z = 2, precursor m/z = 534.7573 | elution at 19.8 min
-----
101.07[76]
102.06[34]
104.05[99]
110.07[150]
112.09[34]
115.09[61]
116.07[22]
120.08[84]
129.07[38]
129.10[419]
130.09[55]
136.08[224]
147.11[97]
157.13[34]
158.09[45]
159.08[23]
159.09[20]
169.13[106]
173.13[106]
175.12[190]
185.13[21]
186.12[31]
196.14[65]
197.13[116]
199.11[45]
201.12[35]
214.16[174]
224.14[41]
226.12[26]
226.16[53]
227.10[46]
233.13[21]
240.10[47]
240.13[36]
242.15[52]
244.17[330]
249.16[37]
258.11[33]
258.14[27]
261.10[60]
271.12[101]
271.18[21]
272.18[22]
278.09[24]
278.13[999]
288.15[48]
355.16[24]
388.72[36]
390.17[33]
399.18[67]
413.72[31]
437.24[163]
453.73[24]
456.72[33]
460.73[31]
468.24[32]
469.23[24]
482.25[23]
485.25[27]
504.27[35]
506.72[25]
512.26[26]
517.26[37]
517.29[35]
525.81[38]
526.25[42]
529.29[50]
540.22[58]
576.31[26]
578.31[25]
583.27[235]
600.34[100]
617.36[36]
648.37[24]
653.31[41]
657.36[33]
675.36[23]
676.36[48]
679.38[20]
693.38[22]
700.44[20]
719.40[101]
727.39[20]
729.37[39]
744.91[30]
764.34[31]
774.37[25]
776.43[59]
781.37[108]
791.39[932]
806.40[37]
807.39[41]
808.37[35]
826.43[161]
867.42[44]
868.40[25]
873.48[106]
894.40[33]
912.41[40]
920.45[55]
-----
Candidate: MRQIFDCR
Confidence: almost certain
Close rivals: none close
Modifications: none | Elemental formula: C44H73N15O12S2 | Error: -0.4 ppm | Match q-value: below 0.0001
Peak identities:
y1	175.12
y2	278.13
y4	540.22
y5	653.31
y6	781.37
y7^2+	469.23
b2	288.15
b4	529.29
b5	676.36
b6	791.39
b7	894.40
y1-17	158.09
y6-17	764.34
y7-17	920.45
y7-17^2+	460.73
b2-17	271.12
b3-17	399.18
a5	648.37
int QI-28	214.16
int QI	242.15
imm(Q)	101.07
imm(M)	104.05
imm(R-17)	112.09
imm(F)	120.08

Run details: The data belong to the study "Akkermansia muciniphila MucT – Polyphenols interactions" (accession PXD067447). Origin (species): Akkermansia muciniphila ATCC BAA-835. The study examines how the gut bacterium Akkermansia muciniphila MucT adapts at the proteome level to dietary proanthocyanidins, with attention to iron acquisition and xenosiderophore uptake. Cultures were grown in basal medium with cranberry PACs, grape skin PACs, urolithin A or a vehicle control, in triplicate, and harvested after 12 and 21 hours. Sample conditions: strain: MucT (ATCC BAA-835); material: cells; medium: basal medium; treatment: vehicle control; time: 21 h. The digest was prepared with trypsin. Fragmentation was carried out by HCD, with Orbitrap Exploris 480 as the instrument.